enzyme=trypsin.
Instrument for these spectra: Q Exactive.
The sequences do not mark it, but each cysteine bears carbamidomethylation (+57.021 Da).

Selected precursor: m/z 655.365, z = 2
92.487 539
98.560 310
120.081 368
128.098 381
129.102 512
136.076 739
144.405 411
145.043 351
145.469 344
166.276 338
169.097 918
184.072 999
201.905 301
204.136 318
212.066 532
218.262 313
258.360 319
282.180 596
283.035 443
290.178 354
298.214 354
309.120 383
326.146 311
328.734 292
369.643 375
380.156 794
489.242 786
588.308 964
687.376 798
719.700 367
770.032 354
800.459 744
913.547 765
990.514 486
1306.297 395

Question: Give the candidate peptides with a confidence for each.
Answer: NNPAILVVGNNGK, probability 99%

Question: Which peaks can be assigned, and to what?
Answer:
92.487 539 ?
98.560 310 ?
120.081 368 ?
128.098 381 ?
129.102 512 y1-H2O
136.076 739 ?
144.405 411 ?
145.043 351 ?
145.469 344 ?
166.276 338 ?
169.097 918 ?
184.072 999 ?
201.905 301 ?
204.136 318 y2
212.066 532 b2-NH3
218.262 313 ?
258.360 319 ?
282.180 596 int(PAI)
283.035 443 ?
290.178 354 ?
298.214 354 int(AIL)
309.120 383 b3-NH3
326.146 311 b3
328.734 292 ?
369.643 375 ?
380.156 794 b4-NH3
489.242 786 y5
588.308 964 y6
687.376 798 y7
719.700 367 ?
770.032 354 ?
800.459 744 y8
913.547 765 y9
990.514 486 ?
1306.297 395 ?